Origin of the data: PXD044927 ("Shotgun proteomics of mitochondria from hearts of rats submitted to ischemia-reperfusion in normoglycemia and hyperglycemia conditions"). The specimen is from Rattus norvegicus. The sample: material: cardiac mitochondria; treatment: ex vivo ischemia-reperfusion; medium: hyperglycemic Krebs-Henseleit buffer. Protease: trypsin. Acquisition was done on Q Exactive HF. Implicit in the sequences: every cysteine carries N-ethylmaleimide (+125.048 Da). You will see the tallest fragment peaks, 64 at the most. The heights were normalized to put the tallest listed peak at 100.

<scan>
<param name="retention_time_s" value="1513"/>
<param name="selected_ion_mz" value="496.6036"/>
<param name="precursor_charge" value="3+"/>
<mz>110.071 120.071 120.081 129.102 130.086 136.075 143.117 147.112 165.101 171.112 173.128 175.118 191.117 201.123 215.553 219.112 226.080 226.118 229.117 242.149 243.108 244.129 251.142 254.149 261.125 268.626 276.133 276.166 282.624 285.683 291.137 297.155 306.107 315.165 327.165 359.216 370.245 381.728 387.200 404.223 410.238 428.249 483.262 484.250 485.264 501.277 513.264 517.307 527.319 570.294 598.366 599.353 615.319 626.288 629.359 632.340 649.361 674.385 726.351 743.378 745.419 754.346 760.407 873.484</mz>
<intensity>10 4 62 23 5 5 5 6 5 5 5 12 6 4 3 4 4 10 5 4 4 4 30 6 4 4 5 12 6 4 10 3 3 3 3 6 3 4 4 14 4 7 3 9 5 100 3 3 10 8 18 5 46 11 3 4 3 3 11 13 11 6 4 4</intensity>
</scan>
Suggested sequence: IDKAVAFQNPQTR, almost certain, 99%
Mods: none | Molecular formula: C65H106N20O20 | Theoretical neutral mass: 1486.7892 Da | Mass error: -0.2 ppm | Backbone bonds with an ion: 9 of 12 | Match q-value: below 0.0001 | From protein: Cytochrome b-c1 complex subunit 2, mitochondrial (Uqcrc2, P32551) | Position in protein: 159-171 | Organism: Rattus norvegicus
Peak identities:
F immonium 120.081
int AV-CO 143.117
int AV 171.112
y1 175.118
int AF-CO 191.117
a2 201.123
int AF 219.112
int PQ 226.118
b2 229.117
int AVA 242.149
int QN 243.108
int DK 244.129
y4++ 251.142
int FQ 276.133
y2 276.166
int DKA 315.165
int PQT 327.165
int KAVA 370.245
y3-NH3 387.200
y3 404.223
b4-H2O 410.238
b4 428.249
y4-H2O 483.262
y4-NH3 484.250
b9-H2O++ 485.264
y4 501.277
b5 527.319
y5 615.319
y6-NH3 726.351
y6 743.378
b7 745.419
b8 873.484